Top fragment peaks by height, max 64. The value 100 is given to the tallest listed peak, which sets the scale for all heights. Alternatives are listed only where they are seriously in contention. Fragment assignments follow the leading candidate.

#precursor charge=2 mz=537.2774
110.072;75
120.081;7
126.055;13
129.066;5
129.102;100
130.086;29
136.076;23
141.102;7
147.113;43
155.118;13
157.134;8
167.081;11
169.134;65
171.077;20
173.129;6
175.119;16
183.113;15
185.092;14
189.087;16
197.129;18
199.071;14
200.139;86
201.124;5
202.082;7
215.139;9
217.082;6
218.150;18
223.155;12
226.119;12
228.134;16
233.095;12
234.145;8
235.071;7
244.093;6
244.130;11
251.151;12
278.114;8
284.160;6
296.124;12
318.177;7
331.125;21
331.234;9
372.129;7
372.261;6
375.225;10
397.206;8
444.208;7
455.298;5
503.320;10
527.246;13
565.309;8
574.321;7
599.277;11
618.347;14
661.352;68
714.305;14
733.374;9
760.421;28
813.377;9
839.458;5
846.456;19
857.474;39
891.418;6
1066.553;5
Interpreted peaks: 147.113 = y1, 218.150 = y2, 331.234 = y3, 574.321 = y5, 661.352 = y6, 760.421 = y7, 857.474 = y8, 217.082 = b2, 129.102 = y1-H2O, 130.086 = y1-NH3, 200.139 = y2-H2O, 201.124 = y2-NH3, 839.458 = y8-H2O, 199.071 = b2-H2O, 296.124 = b3-H2O, 189.087 = a2, 284.160 = int SPV, 331.125 = int SNE, 444.208 = int SNEI, 527.246 = int PVSNE
Plausible peptides:
1. ESPVSNEIAK	99%
Modified residues: none
Calculated monoisotopic mass: 1072.5401 Da
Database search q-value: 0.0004
Observed mass: 1072.540 Da
Order taken from the database: E1-S2, N6-E7

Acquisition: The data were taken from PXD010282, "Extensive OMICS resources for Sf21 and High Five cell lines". The study covers Spodoptera frugiperda and Trichoplusia ni. Sample details: strain: Sf21; material: cells; extract: tryptic peptides, high pH reversed-phase prefractionated; method: MaxQuant Andromeda peak list, HCD FTMS. The digestion used trypsin. Charge deconvolution was applied to those fragments whose charge was readable.